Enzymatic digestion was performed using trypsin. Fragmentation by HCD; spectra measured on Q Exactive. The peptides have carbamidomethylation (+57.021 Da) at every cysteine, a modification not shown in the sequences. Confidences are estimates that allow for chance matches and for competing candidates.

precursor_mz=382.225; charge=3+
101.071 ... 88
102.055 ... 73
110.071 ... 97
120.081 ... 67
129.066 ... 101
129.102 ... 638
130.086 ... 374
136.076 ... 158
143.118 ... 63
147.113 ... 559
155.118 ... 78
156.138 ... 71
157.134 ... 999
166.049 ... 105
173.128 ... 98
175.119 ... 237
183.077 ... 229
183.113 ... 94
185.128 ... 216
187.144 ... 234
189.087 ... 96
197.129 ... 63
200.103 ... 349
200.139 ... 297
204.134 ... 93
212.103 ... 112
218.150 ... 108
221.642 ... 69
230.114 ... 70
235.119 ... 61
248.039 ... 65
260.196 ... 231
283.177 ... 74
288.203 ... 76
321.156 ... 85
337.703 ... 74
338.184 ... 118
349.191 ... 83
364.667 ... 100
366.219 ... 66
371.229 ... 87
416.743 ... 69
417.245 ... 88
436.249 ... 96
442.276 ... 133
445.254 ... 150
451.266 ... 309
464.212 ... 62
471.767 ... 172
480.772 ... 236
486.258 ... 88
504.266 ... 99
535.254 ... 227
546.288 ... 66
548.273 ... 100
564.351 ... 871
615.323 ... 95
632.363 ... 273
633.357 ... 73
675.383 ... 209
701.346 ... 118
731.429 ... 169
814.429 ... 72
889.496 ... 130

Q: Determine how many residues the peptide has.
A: Length: 11 residues.

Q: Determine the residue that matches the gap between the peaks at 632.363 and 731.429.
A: The match is valine (V): gap 99.066, residue mass 99.068.

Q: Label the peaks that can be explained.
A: 102.055 imm(E) | 129.102 y1-H2O | 130.086 y1-NH3 | 147.113 y1 | 157.134 a2 | 185.128 b2 | 212.103 internal AGT-H2O | 230.114 internal AGT | 260.196 y2 | 366.219 y6²⁺ | 371.229 y3-H2O | 416.743 y7²⁺ | 436.249 y8-H2O²⁺ | 445.254 y8²⁺ | 471.767 y9-H2O²⁺ | 480.772 y9²⁺ | 486.258 y4-H2O | 504.266 y4 | 632.363 y5 | 731.429 y6 | 889.496 y8

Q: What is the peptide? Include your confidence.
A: ALAGTVKDELK (confidence 0.99)

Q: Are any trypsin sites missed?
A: 1, after K7.

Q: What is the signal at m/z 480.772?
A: The signal at m/z 480.772 is annotated y9²⁺: the last 9 residues (AGTVKDELK), charge 2+.